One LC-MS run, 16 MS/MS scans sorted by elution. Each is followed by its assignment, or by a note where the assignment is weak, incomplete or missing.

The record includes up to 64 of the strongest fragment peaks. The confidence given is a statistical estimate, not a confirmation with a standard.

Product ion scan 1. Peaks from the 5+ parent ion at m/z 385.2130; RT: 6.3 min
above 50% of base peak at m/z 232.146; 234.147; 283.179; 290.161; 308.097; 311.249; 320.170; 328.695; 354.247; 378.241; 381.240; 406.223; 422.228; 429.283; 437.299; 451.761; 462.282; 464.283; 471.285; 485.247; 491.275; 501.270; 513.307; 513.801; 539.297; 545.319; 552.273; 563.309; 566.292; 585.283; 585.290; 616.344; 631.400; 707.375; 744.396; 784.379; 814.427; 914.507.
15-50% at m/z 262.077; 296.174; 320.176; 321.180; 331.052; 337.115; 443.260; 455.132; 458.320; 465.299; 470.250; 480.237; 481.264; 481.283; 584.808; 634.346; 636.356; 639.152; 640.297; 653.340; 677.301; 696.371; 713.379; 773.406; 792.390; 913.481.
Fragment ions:
y2 +SK: 234.147
y3 +S: 321.180
y4 +T: 422.228
y5 +Y: 585.290
y6 +K: 713.379
y7 +T: 814.427
y8 +V: 913.481
b3-17: 320.170
b8-18: 792.390
precursor^4: 481.264
Candidate: KHAVSEGTKAVTKYTSSK
P(correct): 0.90
Molecular formula: C83H140N24O28 | Precursor mass error: +0.9 ppm | Backbone bonds with an ion: 7 of 17 | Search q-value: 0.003 | Residues whose order the peaks leave open: K1-A10, S17-K18

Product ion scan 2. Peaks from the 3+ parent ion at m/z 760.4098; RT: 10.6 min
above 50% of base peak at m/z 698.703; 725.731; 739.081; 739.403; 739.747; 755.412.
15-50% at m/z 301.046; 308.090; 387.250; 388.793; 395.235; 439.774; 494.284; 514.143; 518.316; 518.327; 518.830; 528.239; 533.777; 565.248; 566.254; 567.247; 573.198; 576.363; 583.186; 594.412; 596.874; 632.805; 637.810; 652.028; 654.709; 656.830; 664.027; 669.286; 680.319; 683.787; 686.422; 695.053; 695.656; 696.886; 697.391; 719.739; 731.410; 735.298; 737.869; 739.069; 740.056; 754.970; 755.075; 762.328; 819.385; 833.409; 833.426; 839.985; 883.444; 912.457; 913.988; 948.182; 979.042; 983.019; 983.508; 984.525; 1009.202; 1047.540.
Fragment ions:
y10^2: 566.254
y16^2: 883.444
y18^2 +AK: 983.019
b7: 686.422
b10^2 +HIV: 518.316
b13^2 +LED: 696.886
b16^2 +GTK: 839.985
precursor-64^3: 739.081
b13^2 M+1: 697.391
Candidate: SVKAKTAHIVLEDGTKM(ox)KGYS
P(correct): 0.90
Molecular formula: C99H167N27O32S | Precursor mass error: +3.7 ppm | Backbone bonds with an ion: 7 of 20 | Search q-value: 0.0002 | Source protein: Carbamoyl-phosphate synthase [ammonia], mitochondrial (Cps1, Q8C196) | Position in protein: 40-60 | Residues whose order the peaks leave open: S1-K3, A4-K5, T6-A7, H8-V10, E12-D13, G14-K16, M17-S21

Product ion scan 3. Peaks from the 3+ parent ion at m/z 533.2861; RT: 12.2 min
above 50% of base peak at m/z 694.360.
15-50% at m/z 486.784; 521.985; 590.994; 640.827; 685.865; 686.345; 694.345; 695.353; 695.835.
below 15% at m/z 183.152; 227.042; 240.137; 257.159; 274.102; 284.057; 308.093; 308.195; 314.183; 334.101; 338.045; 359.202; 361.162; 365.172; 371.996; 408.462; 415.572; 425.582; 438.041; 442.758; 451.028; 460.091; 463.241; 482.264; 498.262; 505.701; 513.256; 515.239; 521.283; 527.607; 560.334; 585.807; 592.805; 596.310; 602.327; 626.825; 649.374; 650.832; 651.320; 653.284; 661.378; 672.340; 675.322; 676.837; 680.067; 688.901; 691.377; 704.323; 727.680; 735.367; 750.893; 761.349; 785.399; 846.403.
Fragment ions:
y12^2: 694.360
y12^3: 463.241
y13^2 +L: 750.893
b3 +PLP: 308.195
b11^2: 626.825
a2: 183.152
precursor-17^3: 527.607
Candidate: PLPSKETIEQEKQA
P(correct): 0.90
Molecular formula: C69H116N18O25 | Precursor mass error: +0.4 ppm | Backbone bonds with an ion: 4 of 13 | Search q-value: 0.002 | Source protein: Thymosin beta-4 (Tmsb4x, P20065) | Position in protein: 34-47 | Residues whose order the peaks leave open: S4-E11, K12-A14

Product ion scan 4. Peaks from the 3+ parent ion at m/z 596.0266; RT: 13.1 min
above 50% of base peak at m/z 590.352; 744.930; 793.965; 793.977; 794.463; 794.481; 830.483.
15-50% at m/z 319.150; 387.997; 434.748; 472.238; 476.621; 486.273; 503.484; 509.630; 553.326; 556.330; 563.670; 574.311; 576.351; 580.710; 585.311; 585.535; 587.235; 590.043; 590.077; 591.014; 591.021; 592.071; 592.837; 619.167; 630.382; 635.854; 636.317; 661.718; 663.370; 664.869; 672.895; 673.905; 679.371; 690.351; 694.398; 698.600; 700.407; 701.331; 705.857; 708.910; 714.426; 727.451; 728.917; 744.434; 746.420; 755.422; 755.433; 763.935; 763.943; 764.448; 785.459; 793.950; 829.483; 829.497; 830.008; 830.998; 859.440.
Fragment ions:
y14^2: 708.910
y15^2 +A: 744.434
y16^2 +V: 793.965
y17^2 +A: 829.483
y17^3: 553.326
b8: 785.459
b12^2: 592.837
b16^2: 763.935
y14-17^2: 700.407
b16-17^2: 755.422
precursor-17^3: 590.352
y16^2 M+1: 794.463
Candidate: KAVAASKERSGVSLAALK
P(correct): 0.90
Molecular formula: C77H140N24O24 | Precursor mass error: +6.0 ppm | Backbone bonds with an ion: 7 of 17 | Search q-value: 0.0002 | Residues whose order the peaks leave open: A5-E8, R9-V12, S13-A16, L17-K18

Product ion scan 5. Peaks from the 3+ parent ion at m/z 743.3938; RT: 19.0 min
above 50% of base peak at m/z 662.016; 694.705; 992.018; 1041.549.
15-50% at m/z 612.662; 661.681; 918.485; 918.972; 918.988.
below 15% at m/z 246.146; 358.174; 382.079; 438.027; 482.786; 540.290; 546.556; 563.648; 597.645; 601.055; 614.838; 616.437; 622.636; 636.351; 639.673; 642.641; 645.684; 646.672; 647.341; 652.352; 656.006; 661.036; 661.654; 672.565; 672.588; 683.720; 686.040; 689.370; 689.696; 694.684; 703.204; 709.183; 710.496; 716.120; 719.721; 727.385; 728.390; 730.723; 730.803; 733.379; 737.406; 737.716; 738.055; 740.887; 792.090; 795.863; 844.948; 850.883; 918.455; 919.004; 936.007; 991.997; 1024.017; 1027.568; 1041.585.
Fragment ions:
y2 +VQ: 246.146
y4 +FF: 540.290
y16^2: 936.007
b4: 358.174
b9^2: 482.786
b16^2: 844.948
b17^2 +F: 918.485
b18^2 +F: 992.018
b19^2 +V: 1041.549
precursor-17^3: 737.716
precursor-17^3 M+1: 738.055
b17^2 M+1: 918.988
Candidate: GKGDPKKPRGKMSSYAFFVQ
P(correct): 0.90
Molecular formula: C101H158N28O27S | Precursor mass error: +1.1 ppm | Backbone bonds with an ion: 6 of 19 | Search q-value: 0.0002 | Source protein: High mobility group protein B1 (Hmgb1, P63158) | Position in protein: 2-21 | Residues whose order the peaks leave open: G1-D4, P5-R9, G10-A16

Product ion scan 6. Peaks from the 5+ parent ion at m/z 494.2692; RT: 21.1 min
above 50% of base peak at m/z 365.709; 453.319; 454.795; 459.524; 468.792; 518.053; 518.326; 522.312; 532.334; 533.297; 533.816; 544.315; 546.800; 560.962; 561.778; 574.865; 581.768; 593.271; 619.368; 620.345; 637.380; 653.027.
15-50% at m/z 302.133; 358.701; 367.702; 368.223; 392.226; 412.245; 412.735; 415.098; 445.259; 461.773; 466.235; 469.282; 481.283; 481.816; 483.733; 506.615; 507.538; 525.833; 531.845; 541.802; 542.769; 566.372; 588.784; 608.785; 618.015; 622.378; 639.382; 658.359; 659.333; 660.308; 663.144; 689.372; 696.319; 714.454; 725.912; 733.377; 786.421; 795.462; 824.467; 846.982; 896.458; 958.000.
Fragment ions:
y12^2: 660.308
b8^2: 412.245
b9^2 +I: 468.792
b10^2 +V: 518.326
b11^2 +L: 574.865
b12^2 +E: 639.382
Candidate: SVKAKTAHIVLEDGTKMKGYSFG
P(correct): 0.60

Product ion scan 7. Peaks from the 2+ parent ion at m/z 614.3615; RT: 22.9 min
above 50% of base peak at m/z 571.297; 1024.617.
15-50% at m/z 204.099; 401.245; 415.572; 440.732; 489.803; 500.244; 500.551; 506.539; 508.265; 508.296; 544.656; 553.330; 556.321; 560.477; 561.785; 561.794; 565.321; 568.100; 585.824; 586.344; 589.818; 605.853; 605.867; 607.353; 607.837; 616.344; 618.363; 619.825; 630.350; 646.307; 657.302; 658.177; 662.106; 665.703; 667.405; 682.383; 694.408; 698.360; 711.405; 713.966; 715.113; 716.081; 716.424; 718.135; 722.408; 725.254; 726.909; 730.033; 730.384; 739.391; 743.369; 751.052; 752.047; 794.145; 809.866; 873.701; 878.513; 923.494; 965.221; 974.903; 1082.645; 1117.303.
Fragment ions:
y2 +GQ: 204.099
y8: 646.307
b12: 1024.617
y6-18: 500.244
precursor-17^2: 605.853
Candidate: AKVAVLGASGGIGQ
P(correct): 0.60

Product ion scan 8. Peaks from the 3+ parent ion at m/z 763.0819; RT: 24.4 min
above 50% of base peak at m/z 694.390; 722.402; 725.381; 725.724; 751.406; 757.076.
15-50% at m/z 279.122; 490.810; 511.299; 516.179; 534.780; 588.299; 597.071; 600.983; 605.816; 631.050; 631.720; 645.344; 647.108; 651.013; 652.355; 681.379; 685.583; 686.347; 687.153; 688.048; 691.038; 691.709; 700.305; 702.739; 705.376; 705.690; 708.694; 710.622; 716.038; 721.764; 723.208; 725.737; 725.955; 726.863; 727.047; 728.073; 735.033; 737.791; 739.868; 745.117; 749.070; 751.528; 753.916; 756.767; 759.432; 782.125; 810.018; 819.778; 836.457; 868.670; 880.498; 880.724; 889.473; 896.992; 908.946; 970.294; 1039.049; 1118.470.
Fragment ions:
y17^2: 889.473
y20^2 +GEL: 1039.049
y21^3 +P: 725.381
b13^2: 645.344
y7-18: 751.406
b17-17^2: 836.457
precursor-18^3: 757.076
Candidate: LPGELAKHAVSEGTKAVTKYTS
P(correct): 0.60

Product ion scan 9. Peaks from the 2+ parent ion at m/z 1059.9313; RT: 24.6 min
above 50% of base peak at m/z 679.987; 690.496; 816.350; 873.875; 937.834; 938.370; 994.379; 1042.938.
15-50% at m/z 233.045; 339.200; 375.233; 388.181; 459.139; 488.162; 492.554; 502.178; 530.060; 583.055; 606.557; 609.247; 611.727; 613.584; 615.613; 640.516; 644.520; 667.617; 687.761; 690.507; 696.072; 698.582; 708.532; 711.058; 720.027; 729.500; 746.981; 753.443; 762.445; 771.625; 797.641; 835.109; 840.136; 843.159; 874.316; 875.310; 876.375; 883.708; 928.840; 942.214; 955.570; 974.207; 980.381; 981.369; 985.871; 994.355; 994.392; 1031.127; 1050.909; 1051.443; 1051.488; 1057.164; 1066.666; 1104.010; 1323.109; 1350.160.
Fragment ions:
y7: 876.375
y13^2: 816.350
y14^2 +D: 873.875
y15^2 +E: 938.370
b5: 488.162
b16^2: 937.834
b17^2 +L: 994.379
y16-17^2: 994.392
b16-18^2: 928.840
b17-17^2: 985.871
precursor-18^2: 1050.909
Candidate: GGEEDPREDEEEEEDELL
P(correct): 0.90
Molecular formula: C84H127N21O43 | Precursor mass error: +4.0 ppm | Backbone bonds with an ion: 6 of 17 | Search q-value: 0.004 | Source protein: Putative GTP-binding protein 6 (Gtpbp6, Q3U6U5) | Position in protein: 57-74 | Residues whose order the peaks leave open: G1-E3, P6-E11, E12-E16

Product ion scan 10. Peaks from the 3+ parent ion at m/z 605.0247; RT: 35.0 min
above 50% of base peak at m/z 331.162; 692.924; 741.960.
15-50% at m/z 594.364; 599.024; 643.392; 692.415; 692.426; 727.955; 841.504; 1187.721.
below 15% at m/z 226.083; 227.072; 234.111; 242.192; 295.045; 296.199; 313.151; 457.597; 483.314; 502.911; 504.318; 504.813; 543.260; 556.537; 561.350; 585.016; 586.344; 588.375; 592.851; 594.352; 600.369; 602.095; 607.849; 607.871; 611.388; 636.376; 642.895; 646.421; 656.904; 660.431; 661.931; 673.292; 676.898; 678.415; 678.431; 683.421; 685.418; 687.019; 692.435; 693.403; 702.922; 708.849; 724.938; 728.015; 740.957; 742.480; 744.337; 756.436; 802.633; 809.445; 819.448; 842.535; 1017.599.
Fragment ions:
y2 +TN: 234.111
y3 +P: 331.162
y10^2: 586.344
b10: 1187.721
b10^2: 594.364
b11^2 +P: 642.895
b12^2 +V: 692.426
b13^2 +V: 741.960
y3-18: 313.151
y13-18^2: 756.436
b9-17^2: 504.318
b12-18^2: 683.421
precursor-18^3: 599.024
internal PVV: 296.199
Candidate: AVIKETLRLYPVVPTN
P(correct): 0.90
Molecular formula: C84H141N21O23 | Precursor mass error: +0.7 ppm | Backbone bonds with an ion: 6 of 15 | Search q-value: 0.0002 | Source protein: Sterol 26-hydroxylase, mitochondrial (Cyp27a1, Q9DBG1) | Position in protein: 390-405 | Residues whose order the peaks leave open: A1-T6, L7-Y10, T15-N16

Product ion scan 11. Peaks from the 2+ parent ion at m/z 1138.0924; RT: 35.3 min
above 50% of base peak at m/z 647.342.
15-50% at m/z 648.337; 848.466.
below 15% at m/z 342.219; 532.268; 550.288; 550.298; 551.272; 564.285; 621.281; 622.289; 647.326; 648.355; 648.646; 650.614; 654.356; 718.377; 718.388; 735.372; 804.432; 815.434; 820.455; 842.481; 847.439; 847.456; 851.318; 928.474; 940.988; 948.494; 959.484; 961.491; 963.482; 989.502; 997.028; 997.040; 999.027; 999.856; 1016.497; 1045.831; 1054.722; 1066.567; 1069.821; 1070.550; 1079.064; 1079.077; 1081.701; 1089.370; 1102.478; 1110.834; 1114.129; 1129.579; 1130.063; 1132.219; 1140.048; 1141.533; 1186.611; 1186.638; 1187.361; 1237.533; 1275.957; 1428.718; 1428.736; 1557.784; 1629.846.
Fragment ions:
y5: 550.288
y6 +P: 647.342
y7 +A: 718.377
y13: 1428.718
b6: 621.281
b8 +IL: 847.456
b14: 1557.784
b19^2: 997.028
y5-18: 532.268
y10-18: 1070.550
precursor-17^2: 1129.579
Candidate: ISYEAGILENPKNQAPPGLYT
P(correct): 0.90
Molecular formula: C103H159N25O33 | Precursor mass error: +7.5 ppm | Backbone bonds with an ion: 6 of 20 | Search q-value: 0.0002 | Source protein: Argininosuccinate synthase (Ass1, P16460) | Position in protein: 188-208 | Residues whose order the peaks leave open: I1-G6, E9-Q14, P17-L19, Y20-T21

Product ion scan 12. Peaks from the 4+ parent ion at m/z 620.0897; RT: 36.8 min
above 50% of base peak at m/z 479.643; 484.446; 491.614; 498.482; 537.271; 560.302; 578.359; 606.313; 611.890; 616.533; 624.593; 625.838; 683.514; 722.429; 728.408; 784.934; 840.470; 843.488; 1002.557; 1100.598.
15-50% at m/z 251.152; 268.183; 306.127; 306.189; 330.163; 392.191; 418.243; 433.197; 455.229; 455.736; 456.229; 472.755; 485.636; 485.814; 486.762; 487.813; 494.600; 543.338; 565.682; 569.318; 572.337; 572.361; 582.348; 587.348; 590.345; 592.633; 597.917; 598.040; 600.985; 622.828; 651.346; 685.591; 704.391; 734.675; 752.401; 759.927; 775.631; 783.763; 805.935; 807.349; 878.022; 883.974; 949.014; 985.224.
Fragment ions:
y6: 840.470
y8 +PY: 1100.598
y11^2 +LLE: 728.408
y19^3: 783.763
b9^2: 455.229
y3-17: 418.243
y9-18^2: 606.313
y14-18^2: 883.974
Candidate: GAGEHLKTDLLLEPYNKYRFL
P(correct): 0.90
Molecular formula: C115H177N29O32 | Precursor mass error: +7.4 ppm | Backbone bonds with an ion: 5 of 20 | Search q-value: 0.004 | Source protein: Myosin-9 (Myh9, Q8VDD5) | Position in protein: 283-303 | Residues whose order the peaks leave open: G1-A2, G3-D9, L11-E13, P14-Y15, N16-L21

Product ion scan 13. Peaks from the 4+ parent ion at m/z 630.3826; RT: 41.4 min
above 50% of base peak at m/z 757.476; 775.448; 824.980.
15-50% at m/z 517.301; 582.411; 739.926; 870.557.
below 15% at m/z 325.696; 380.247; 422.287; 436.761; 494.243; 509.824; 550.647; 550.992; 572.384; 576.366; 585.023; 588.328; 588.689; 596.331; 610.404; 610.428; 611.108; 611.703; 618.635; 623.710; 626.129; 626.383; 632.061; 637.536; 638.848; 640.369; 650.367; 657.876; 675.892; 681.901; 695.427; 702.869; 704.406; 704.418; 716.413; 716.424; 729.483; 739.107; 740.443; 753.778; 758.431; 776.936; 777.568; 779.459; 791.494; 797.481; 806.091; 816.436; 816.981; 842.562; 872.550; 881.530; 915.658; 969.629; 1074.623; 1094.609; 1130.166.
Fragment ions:
y6^2: 325.696
y12^2: 640.369
y13^2 +K: 704.406
y14^2 +A: 739.926
y15^2 +A: 775.448
y15^3: 517.301
y16^2 +V: 824.980
y17^2 +I: 881.530
b6: 610.404
b7 +F: 757.476
b8 +I: 870.557
b9 +V: 969.629
b18^3: 623.710
b22^2: 1130.166
b22^3: 753.778
b7-17: 740.443
a6: 582.411
a7: 729.483
a8: 842.562
precursor-17^4: 626.129
precursor-17^4 M+1: 626.383
Candidate: ALLRGVFIVAAKRTPFGAYGGLLK
P(correct): 0.90
Molecular formula: C120H196N32O27 | Precursor mass error: +2.6 ppm | Backbone bonds with an ion: 9 of 23 | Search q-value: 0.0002 | Source protein: 3-ketoacyl-CoA thiolase, mitochondrial (Acaa2, Q8BWT1) | Position in protein: 2-25 | Residues whose order the peaks leave open: A1-V6, R13-A18, Y19-L22, L23-K24

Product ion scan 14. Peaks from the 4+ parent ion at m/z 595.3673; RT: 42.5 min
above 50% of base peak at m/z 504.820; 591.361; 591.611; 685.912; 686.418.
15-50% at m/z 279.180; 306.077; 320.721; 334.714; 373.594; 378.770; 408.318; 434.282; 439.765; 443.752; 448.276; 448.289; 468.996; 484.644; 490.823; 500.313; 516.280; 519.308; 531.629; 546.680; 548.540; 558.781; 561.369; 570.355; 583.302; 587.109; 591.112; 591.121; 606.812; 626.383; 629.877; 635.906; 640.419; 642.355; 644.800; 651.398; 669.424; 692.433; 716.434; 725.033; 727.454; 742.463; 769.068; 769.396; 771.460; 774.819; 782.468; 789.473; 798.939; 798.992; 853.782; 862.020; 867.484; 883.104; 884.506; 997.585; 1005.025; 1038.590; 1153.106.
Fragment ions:
y5: 642.355
y7 +NK: 884.506
y8 +L: 997.585
y11^2 +IFL: 685.912
y12^2 +L: 742.463
y13^2 +L: 798.992
b6^2: 334.714
b7 +N: 782.468
b8^2 +L: 448.276
b9^2 +L: 504.820
b10^2 +I: 561.369
y7-17: 867.484
b6-17: 651.398
b8-17^2: 439.765
b11-17^2: 626.383
precursor-17^4: 591.112
precursor-17^4 M+1: 591.361
precursor-17^4 M+2: 591.611
Candidate: RAKVNVNLLIFLLNKKFYGK
P(correct): 0.90
Molecular formula: C114H188N30O25 | Precursor mass error: +1.6 ppm | Backbone bonds with an ion: 8 of 19 | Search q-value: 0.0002 | Source protein: Ras GTPase-activating-like protein IQGAP1 (Iqgap1, Q9JKF1) | Position in protein: 1638-1657 | Residues whose order the peaks leave open: R1-V6, F11-L12, N14-K15, K16-K20

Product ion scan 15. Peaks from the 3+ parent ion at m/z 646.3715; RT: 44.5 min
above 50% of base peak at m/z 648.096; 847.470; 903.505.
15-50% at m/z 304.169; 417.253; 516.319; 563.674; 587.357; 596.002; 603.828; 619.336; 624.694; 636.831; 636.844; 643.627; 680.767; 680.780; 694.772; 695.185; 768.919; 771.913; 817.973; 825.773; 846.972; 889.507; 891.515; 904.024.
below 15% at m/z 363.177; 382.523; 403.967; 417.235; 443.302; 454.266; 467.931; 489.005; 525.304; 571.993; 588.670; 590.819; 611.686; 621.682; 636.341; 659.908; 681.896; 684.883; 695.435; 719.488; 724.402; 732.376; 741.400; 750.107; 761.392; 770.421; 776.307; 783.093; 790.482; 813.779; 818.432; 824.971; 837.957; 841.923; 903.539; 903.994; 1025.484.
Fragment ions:
b3 +GVF: 304.169
b4 +I: 417.253
b5 +V: 516.319
b6 +A: 587.357
b17^2: 846.972
b18^2 +L: 903.505
b17-18^2: 837.957
b17^2 M+1: 847.470
Candidate: GVFIVAAKRTPFGAYGGLL
P(correct): 0.90
Molecular formula: C93H145N23O22 | Precursor mass error: -0.4 ppm | Backbone bonds with an ion: 6 of 18 | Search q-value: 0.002 | Source protein: 3-ketoacyl-CoA thiolase, mitochondrial (Acaa2, Q8BWT1) | Position in protein: 6-24 | Residues whose order the peaks leave open: G1-F3, A7-G17

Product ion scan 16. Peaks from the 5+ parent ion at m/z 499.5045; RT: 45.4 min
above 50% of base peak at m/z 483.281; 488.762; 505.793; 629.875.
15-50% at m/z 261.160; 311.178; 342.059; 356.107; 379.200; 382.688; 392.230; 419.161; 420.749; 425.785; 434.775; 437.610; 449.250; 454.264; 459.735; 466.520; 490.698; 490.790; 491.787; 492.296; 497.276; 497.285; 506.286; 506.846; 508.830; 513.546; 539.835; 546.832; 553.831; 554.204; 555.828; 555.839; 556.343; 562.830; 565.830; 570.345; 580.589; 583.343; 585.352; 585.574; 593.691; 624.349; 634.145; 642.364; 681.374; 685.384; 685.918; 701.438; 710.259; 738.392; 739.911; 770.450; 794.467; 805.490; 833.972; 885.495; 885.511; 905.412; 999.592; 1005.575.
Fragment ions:
y5: 642.364
y6 +K: 770.450
y9^2 +LLN: 555.839
y11^2 +IF: 685.918
b5: 570.345
b7^2 +NV: 392.230
b8^2 +N: 449.250
b9^2 +L: 505.793
b14^2: 805.490
y8-17^2: 490.790
b9-17^2: 497.276
Candidate: DRAKVNVNLLIFLLNKKFYGK
P(correct): 0.90
Molecular formula: C118H193N31O28 | Precursor mass error: +9.2 ppm | Backbone bonds with an ion: 9 of 20 | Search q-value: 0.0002 | Source protein: Ras GTPase-activating-like protein IQGAP1 (Iqgap1, Q9JKF1) | Position in protein: 1637-1657 | Residues whose order the peaks leave open: D1-V5, N6-V7, I11-F12, K17-K21

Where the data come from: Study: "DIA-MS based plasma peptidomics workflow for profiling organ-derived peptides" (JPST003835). The biological source of the sample is Mus musculus. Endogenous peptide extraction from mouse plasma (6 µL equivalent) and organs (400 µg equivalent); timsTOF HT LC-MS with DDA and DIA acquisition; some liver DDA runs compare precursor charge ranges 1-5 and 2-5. Recorded for this sample: material: liver; extract: endogenous peptide extract. The experiment did not involve protease digestion of the sample. MS used: timsTOF HT.